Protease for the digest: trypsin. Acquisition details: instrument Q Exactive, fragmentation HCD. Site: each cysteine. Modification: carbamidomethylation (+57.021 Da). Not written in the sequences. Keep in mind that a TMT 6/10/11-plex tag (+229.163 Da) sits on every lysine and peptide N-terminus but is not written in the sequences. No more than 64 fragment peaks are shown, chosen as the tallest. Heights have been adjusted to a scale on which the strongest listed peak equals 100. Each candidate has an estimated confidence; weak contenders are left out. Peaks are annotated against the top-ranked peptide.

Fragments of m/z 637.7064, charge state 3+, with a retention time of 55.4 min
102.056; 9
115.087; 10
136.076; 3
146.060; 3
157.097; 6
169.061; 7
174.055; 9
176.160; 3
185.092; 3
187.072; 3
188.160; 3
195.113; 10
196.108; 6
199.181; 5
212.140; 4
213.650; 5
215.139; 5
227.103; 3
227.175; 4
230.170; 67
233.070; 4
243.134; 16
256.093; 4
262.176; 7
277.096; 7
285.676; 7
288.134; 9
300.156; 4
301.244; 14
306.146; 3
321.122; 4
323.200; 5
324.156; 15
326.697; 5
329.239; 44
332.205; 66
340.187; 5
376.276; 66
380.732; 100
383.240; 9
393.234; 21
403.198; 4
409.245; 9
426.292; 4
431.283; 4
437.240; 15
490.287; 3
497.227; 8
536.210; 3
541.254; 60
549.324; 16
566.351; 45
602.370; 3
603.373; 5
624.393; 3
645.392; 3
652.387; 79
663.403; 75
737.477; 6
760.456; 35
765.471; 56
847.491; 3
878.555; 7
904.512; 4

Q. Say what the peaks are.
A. {"y1": 376.276, "y2": 566.351, "y3": 663.403, "y3 2+": 332.205, "y4": 760.456, "y4 2+": 380.732, "y5": 847.491, "y6": 904.512, "b1": 329.239, "b2": 426.292, "b4": 652.387, "b5": 765.471, "b6": 878.555, "y2-NH3": 549.324, "y3-H2O": 645.392, "a1": 301.244, "a4": 624.393, "a5": 737.477, "int SP-CO": 157.097, "int EG-H2O": 169.061, "int SP": 185.092, "int EG": 187.072, "int PP": 195.113, "int LL-CO": 199.181, "int EL-CO": 215.139, "int PE": 227.103, "int LL": 227.175, "int EL": 243.134, "int PW(kyn)": 288.134, "int LEG": 300.156, "int PPE-H2O": 306.146, "int PPE": 324.156, "int PEL": 340.187, "int PPEL": 437.240, "Imm-E": 102.056, "cleaved tag": 230.170}

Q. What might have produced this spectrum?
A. VPPELLEGSPPW(kyn)K
Est. probability: 0.90
Alternative assignments: nothing close

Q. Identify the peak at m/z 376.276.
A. For m/z 376.276, the assignment is y1: the last residue (K), charge 1+.